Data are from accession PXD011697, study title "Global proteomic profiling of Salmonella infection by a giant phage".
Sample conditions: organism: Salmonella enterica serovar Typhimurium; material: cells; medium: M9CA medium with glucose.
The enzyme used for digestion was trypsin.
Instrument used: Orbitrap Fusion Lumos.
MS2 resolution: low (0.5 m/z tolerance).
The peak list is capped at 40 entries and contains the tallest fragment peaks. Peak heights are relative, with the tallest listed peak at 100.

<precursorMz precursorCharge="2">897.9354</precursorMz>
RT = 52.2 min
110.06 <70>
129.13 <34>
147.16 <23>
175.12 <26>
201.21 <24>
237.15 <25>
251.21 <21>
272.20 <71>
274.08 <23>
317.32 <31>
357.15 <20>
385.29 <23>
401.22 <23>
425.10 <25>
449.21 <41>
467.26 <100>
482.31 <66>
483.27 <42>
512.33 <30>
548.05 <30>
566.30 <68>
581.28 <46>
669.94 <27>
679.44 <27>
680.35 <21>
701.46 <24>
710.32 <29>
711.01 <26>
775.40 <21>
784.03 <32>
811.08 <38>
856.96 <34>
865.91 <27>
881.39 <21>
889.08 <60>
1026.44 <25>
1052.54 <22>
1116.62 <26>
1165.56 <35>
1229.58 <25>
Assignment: (ac)-SAEHVLTM(ox)LNEHEVK
Conf.: 99%
Chemical formula: C76H123N21O27S | Calculated monoisotopic mass: 1793.8618 Da | Error: -3.1 ppm | Share of listed intensity explained: 42% | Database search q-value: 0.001 | Precursor neutral mass: 1793.856 Da
Assignments: y1 +K (147.16), y4 +HEV (512.33), y9 (1116.62), y10 +L (1229.58), b2 +(ac)-SA (201.21), b4 +EH (467.26), b5 +V (566.30), b6 +L (679.44), b12++ (711.01), b13++ +E (775.40), y1-H2O (129.13), b4-H2O (449.21), precursor-H2O++ (889.08), immonium H (110.06)